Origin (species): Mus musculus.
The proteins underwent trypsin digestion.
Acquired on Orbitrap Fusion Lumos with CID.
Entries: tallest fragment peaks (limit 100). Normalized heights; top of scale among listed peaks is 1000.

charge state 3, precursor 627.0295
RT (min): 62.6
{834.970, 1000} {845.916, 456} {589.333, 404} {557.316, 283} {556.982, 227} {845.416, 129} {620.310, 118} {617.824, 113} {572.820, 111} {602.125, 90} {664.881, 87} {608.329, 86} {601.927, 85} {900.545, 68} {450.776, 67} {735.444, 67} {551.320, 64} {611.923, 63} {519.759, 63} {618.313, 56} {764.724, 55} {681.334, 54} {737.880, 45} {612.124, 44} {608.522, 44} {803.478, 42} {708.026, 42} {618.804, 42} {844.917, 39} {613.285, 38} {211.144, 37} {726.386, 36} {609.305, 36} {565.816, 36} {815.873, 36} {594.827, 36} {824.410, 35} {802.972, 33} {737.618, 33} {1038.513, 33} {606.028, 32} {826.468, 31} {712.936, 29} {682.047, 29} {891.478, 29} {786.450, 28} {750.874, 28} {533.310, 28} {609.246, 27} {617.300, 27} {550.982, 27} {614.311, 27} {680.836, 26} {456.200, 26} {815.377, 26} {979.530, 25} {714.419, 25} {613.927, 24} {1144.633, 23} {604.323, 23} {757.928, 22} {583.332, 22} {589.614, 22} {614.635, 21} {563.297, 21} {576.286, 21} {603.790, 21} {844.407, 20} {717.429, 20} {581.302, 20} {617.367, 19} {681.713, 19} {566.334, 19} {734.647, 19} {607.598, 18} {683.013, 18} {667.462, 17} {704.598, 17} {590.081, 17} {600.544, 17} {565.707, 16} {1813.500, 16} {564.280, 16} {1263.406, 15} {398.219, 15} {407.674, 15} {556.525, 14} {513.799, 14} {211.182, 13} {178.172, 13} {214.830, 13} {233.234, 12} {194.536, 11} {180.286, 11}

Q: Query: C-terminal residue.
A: R = arginine.

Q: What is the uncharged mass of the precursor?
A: 1878.067 Da = 3 × (m/z − 1.00728).

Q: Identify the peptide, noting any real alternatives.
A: {"LPPGSVIAPM(+15.99)PPIIHAPR": 0.99}

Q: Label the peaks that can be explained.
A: y_16++ at 834.970 | y_17+++ at 589.333 | y_16+++ iso1 at 557.316 | y_16+++ at 556.982 | y_10++ at 572.820 | y_12++ at 664.881 | y_8 at 900.545 | y_8++ at 450.776 | b_8 at 735.444 | b_6 at 551.320 | y_16-CH4SO++ iso1 at 803.478 | b_2 at 211.144 | y_16-CH4SO++ at 802.972 | y_15++ at 786.450 | b_6-H2O at 533.310 | b_10 at 979.530 | y_13++ at 714.419 | y_10 at 1144.633 | y_14++ at 757.928 | b_8-H2O at 717.429